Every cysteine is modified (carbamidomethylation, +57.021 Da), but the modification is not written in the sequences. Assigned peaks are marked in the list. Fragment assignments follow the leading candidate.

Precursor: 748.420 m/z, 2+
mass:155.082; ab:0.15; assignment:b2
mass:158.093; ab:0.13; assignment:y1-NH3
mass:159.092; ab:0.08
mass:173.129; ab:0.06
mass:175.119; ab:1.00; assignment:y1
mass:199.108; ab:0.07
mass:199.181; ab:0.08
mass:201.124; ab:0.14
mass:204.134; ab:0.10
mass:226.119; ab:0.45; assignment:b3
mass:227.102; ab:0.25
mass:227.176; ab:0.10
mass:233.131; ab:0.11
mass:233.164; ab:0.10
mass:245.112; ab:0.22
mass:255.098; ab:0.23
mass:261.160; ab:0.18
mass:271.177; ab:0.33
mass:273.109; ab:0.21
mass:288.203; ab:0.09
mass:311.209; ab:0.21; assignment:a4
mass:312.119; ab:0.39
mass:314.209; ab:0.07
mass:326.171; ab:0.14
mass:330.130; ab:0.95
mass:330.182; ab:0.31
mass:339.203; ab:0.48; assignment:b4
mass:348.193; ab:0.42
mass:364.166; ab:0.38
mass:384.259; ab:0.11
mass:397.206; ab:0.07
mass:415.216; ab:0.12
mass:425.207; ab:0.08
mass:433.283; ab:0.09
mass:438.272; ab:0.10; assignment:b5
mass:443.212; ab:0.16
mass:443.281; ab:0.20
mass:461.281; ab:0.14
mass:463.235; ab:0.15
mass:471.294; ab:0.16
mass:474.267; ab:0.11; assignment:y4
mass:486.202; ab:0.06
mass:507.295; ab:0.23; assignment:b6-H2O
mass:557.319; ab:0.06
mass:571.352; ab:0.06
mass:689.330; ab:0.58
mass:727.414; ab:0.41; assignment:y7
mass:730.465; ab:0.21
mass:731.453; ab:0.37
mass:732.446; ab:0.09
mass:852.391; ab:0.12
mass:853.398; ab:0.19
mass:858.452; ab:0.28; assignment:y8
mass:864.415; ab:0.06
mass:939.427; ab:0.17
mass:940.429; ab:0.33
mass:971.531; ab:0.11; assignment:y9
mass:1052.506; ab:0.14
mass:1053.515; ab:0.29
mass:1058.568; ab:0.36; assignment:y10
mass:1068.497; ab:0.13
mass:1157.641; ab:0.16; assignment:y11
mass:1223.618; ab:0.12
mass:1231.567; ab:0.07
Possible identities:
- (+26)-AGALVSIMPGVPTTR (confidence 0.85)
- another sequence or form (confidence 0.15)
PTMs: an acetaldehyde adduct on the N-terminus | Calculated mass: 1494.8228 Da | Cleavages seen: 9 of 14 | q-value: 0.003 | Measured neutral mass: 1494.825 Da | Residues whose order the peaks leave open: A1-G2, P9-V11, P12-T14

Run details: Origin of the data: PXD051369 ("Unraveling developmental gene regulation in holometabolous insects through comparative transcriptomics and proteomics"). Sample from Bombyx mori. Recorded for this sample: material: whole animal; time: pupa, day 3 post-pupation; stage: pupa. Cleavage enzyme: trypsin. How were the spectra acquired? On Orbitrap Exploris 480, using HCD.